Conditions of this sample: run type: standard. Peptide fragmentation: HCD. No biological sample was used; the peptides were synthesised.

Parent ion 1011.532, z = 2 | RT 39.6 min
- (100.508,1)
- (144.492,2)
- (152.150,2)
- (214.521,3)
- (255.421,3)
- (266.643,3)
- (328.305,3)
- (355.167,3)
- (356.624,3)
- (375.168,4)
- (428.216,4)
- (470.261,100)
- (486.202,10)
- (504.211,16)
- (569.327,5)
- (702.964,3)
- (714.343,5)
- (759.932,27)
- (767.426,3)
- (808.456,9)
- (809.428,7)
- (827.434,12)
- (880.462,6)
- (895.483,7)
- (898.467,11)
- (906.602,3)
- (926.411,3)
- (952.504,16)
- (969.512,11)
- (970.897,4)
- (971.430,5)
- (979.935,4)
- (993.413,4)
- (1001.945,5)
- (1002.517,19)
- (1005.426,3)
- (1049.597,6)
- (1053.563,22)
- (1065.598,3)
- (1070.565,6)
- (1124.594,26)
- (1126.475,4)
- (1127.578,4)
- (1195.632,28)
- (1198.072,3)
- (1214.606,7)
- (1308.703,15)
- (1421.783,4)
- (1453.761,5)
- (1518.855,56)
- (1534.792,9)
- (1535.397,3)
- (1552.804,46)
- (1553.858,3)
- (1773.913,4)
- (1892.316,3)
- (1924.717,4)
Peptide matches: {"MAATEPILAATGSPAAVPPEK": 0.99}
Mods: none
Precursor neutral mass: 2021.049 Da
Order taken from the database: M1-T4, P14-A16, P18-K21
What each peak is:
| m/z | ion |
|---|---|
| 375.168 | b(4) |
| 470.261 | y(4) |
| 486.202 | b(5)-H2O |
| 504.211 | b(5) |
| 569.327 | y(5) |
| 714.343 | b(7) |
| 759.932 | y(16)++ |
| 808.456 | y(8) |
| 809.428 | b(8)-H2O |
| 827.434 | b(8) |
| 880.462 | b(9)-H2O |
| 895.483 | y(9) |
| 898.467 | b(9) |
| 952.504 | y(10) |
| 969.512 | b(10) |
| 1002.517 | precursor-H2O++ |
| 1053.563 | y(11) |
| 1070.565 | b(11) |
| 1124.594 | y(12) |
| 1127.578 | b(12) |
| 1195.632 | y(13) |
| 1214.606 | b(13) |
| 1308.703 | y(14) |
| 1421.783 | y(15) |
| 1453.761 | b(16) |
| 1518.855 | y(16) |
| 1534.792 | b(17)-H2O |
| 1552.804 | b(17) |